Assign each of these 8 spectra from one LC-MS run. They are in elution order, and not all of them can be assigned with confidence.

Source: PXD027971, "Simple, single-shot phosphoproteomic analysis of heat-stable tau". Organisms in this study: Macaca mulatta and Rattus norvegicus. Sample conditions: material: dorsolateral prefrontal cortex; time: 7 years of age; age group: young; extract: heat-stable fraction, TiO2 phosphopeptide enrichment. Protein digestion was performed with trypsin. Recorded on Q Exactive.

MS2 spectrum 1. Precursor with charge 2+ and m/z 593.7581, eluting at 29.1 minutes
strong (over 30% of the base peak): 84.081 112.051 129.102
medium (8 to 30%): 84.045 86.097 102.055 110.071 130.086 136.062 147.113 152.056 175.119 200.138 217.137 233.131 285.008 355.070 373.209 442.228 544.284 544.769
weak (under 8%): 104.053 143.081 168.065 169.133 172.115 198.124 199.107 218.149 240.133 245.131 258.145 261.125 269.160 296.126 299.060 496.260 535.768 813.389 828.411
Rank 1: unknown

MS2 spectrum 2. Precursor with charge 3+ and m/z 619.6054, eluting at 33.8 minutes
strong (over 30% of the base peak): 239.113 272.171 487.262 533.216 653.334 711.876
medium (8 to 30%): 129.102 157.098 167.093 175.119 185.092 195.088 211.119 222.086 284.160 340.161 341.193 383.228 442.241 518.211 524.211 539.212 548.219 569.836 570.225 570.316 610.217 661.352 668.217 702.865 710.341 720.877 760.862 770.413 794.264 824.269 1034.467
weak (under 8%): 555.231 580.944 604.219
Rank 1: THTTALTGRS(+79.97)PS(+79.97)PASGR
P(correct): 0.75
Could also be: THTT(+79.97)ALTGRSPS(+79.97)PASGR (confidence 0.10)
Positional isomers that this scan does not fully resolve.
Peak identities under the best match:
239.11: b2
487.26: y5
653.33: y7-H3PO4
175.12: y1
760.86: y15-H3PO4^2
710.34: y14-H3PO4^2
340.16: b3
211.12: a2

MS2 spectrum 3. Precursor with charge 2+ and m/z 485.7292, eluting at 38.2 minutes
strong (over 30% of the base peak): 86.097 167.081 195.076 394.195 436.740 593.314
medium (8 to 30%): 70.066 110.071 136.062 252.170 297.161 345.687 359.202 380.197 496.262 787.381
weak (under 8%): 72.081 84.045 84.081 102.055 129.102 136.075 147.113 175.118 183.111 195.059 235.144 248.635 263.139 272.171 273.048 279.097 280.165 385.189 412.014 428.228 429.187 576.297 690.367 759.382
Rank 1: LS(+79.97)PPHSPR
P(correct): 0.99
Peak identities:
593.31: y5
86.10: immonium L/I
436.74: prec-H3PO4^2
345.69: y6^2
70.07: immonium P
359.20: y3
496.26: y4
380.20: y7-H3PO4^2
110.07: immonium H
297.16: y5^2
690.37: y6
272.17: y2
248.64: y4^2
429.19: y7^2
280.17: b3-H3PO4
183.11: b2-H3PO4
759.38: y7-H3PO4
175.12: y1

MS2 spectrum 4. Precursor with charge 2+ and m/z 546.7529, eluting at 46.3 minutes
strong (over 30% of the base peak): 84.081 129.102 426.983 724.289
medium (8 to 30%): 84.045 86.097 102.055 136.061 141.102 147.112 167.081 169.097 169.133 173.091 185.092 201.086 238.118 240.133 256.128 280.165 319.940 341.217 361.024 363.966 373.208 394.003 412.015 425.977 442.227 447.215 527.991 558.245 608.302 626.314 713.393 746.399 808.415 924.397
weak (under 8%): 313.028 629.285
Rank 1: APSLPSS(+79.97)PEK
P(correct): 0.95
Peak identities:
129.10: y1-H2O
84.08: immonium K-NH3
724.29: y6
84.05: immonium E-H2O
141.10: a2
442.23: y4-H3PO4
102.06: immonium E
169.10: b2
626.31: y6-H3PO4
86.10: immonium L/I
256.13: b3
373.21: y3
238.12: b3-H2O
147.11: y1
924.40: y8

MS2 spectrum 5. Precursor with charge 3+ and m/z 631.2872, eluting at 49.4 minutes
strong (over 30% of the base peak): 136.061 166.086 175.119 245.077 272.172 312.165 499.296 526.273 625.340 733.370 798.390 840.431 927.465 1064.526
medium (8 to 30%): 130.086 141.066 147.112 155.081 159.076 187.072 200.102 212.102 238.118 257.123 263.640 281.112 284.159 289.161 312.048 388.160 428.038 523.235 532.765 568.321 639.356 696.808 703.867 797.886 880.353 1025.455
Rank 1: AGAGMITQHSSNAS(+79.97)PINR
P(correct): 0.99
Peak identities:
499.30: y4
175.12: y1
927.47: y9-H3PO4
840.43: y8-H3PO4
1064.53: y10-H3PO4
798.39: y15-H3PO4^2 M+1
797.89: y15-H3PO4^2
532.77: y10-H3PO4^2
200.10: b3
568.32: y5-H3PO4
289.16: y2
257.12: b4
639.36: y6-H3PO4
388.16: b5

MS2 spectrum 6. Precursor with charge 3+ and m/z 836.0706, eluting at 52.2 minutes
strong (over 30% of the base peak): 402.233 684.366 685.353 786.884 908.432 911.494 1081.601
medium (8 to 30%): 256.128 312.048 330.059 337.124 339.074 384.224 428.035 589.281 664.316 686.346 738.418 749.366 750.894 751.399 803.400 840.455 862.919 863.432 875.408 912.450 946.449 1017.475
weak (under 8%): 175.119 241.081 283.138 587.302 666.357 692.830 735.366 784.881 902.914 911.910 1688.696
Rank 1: GS(+79.97)AGQAGRPGSPGHQGLAGVPGQPGTK
P(correct): 0.55
Could also be: GSAGQAGRPGS(+79.97)PGHQGLAGVPGQPGTK (confidence 0.35)
Positional isomers that this scan does not fully resolve.
Peak identities under the best match:
402.23: y4
684.37: y7
908.43: b11-H3PO4
1081.60: y12
911.49: y10
840.46: y9
862.92: b20-H3PO4^2
384.22: y4-H2O
803.40: prec-H3PO4^3
664.32: b15-H3PO4^2
256.13: internal PGT
751.40: y16^2 M+1
749.37: b17-H3PO4^2
750.89: y16^2
784.88: b18-H3PO4^2
692.83: b16-H3PO4^2
911.91: b20^2
283.14: internal PGQ
902.91: b20-H2O^2
666.36: y7-H2O

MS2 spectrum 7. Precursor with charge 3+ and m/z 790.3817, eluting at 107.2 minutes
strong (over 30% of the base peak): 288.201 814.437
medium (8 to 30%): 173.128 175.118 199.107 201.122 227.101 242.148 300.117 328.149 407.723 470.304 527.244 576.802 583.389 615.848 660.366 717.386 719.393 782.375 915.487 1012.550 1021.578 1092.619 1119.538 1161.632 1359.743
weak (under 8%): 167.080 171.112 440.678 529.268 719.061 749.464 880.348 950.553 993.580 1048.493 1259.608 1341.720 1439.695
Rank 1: TVIRLPS(+79.97)GSGAAS(+79.97)PTPGSAVDIR
P(correct): 0.65
Could also be: TVIRLPSGS(+79.97)GAAS(+79.97)PTPGSAVDIR (confidence 0.30)
Positional isomers that this scan does not fully resolve.
Peak identities under the best match:
814.44: y8
288.20: y2
407.72: y8^2
1021.58: b11-H3PO4
583.39: b5
717.39: y7
173.13: a2
527.24: internal PGSAVD
915.49: y9
199.11: internal PT
201.12: b2
470.30: b4
175.12: y1
1092.62: b12-H3PO4
660.37: y6
576.80: y12-H3PO4^2
1259.61: b13-H3PO4
171.11: internal AV
749.46: b7-H3PO4

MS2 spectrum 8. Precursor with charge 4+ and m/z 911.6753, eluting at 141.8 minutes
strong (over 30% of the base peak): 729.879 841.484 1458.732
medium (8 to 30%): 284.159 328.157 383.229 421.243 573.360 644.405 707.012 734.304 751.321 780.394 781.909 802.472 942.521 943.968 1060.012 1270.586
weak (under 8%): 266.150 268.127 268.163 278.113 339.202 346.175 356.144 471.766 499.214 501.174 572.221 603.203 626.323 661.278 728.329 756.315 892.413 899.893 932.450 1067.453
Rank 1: SGSEYNLPTFMSLYS(+79.97)PTETPSGSSTTPSSGRPLK
P(correct): 0.55
Peak identities:
841.48: y8
729.88: y15^2
1458.73: y15
751.32: b7
1060.01: y21-H3PO4^2
734.30: b7-NH3
943.97: y19^2
780.39: y16^2
421.24: y8^2
942.52: y9
346.18: internal PTF
471.77: y9^2
278.11: internal YN